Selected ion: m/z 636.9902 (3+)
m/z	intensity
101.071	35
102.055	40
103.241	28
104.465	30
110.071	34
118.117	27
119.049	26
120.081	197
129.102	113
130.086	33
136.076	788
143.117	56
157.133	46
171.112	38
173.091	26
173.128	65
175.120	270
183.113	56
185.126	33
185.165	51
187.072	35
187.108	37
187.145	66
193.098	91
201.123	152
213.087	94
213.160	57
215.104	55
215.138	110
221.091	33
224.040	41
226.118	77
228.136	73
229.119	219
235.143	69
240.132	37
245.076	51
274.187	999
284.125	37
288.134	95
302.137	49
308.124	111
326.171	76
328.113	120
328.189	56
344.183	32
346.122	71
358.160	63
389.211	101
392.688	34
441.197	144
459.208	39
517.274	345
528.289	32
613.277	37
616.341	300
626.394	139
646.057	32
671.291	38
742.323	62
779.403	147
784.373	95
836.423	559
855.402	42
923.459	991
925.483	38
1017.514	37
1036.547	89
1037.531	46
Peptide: IDETIETAISGYVQDVR
Assignment confidence: 0.99
Close rivals: -
Modifications: none; Formula: C82H133N21O31; Theoretical neutral mass: 1907.9476 Da; Cleavages seen: 12 of 16; Organism: Bacillus subtilis; Precursor neutral mass: 1907.949 Da
Identified fragments: 175.120 (y1); 274.187 (y2); 389.211 (y3); 517.274 (y4); 616.341 (y5); 779.403 (y6); 836.423 (y7); 923.459 (y8); 1036.547 (y9); 229.119 (b2); 358.160 (b3); 459.208 (b4); 441.197 (b4-H2O); 784.373 (b7-H2O); 855.402 (b8-H2O); 201.123 (a2); 173.091 (internal TA); 187.108 (internal DV-CO); 187.145 (internal TI-CO); 193.098 (internal GY-CO); 215.104 (internal DV); 215.138 (internal TI); 221.091 (internal GY); 228.136 (internal VQ); 245.076 (internal DE); 284.125 (internal ETA-H2O); 302.137 (internal ETA); 308.124 (internal SGY); 326.171 (internal ETI-H2O); 328.113 (internal DET-H2O); 344.183 (internal ETI); 346.122 (internal DET); 101.071 (immonium Q); 102.055 (immonium E); 136.076 (immonium Y)

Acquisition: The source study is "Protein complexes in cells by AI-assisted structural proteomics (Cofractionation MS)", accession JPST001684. Sample: Bacillus subtilis subsp. subtilis str. 168. Sample details: strain: 168. Proteolysis: trypsin. Mass spectrometer used: Q Exactive.